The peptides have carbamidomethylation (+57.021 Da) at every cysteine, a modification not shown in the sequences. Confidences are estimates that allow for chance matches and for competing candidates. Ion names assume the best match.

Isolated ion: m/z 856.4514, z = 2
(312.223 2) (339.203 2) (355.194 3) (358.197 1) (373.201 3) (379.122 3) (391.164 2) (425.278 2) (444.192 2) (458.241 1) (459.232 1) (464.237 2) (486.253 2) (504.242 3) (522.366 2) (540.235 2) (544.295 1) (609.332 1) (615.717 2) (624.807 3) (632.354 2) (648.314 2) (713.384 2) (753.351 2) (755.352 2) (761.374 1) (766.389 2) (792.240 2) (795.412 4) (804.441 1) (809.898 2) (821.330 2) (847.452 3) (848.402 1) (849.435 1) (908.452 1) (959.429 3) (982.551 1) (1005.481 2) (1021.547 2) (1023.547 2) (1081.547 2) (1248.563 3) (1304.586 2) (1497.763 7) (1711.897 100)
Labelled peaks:
y7: 804.441
y13: 1497.763
b4: 373.201
b5: 504.242
b6: 632.354
b7: 761.374
b8: 908.452
b9: 1021.547
b4-H2O: 355.194
precursor-H2O^2+: 847.452
precursor: 1711.897
Suggested sequence: TIGTMKEFIENSTLK - 90%
Elemental formula: C75H126N18O25S | Monoisotopic mass: 1710.8862 Da

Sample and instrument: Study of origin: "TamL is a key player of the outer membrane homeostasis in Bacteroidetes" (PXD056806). The sample was taken from Flavobacterium johnsoniae. Sample conditions: medium: CYE medium. Digestion enzyme: trypsin. MS used: timsTOF Pro.